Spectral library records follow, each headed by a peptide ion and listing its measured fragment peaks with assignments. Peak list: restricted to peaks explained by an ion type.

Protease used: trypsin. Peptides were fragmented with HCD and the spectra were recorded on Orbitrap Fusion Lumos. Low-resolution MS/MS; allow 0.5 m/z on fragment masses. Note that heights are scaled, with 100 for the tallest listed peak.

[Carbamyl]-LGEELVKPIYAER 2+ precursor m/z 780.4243
```
175.2=7.5 y1
214.2=6.2 b2
315.2=2.5 a3
326.2=4.9 b3-NH3
343.2=15.2 b3
375.3=3.2 y3
438.8=8.0 y7++
455.2=11.4 b4-NH3 or b8++
472.3=32.7 b4
473.3=6.0 b4 isotope
538.3=5.1 y4
568.3=6.3 b5-NH3
585.4=11.1 b5
586.4=2.9 b5 isotope
609.6=13.5 y10++
651.4=3.1 y5
674.1=5.6 y11++
702.6=25.3 y12++
731.4=2.4 y6-NH3
748.5=100.0 y6
749.5=35.7 y6 isotope
859.5=3.4 y7-NH3
876.5=66.0 y7
877.5=29.4 y7 isotope
975.6=48.2 y8
976.6=21.2 y8 isotope
1088.7=21.1 y9
1089.7=9.7 y9 isotope
1217.7=13.0 y10
1218.7=8.7 y10 isotope
1346.9=2.2 y11
1403.8=3.9 y12
```
Certainty: fairly confident, 85%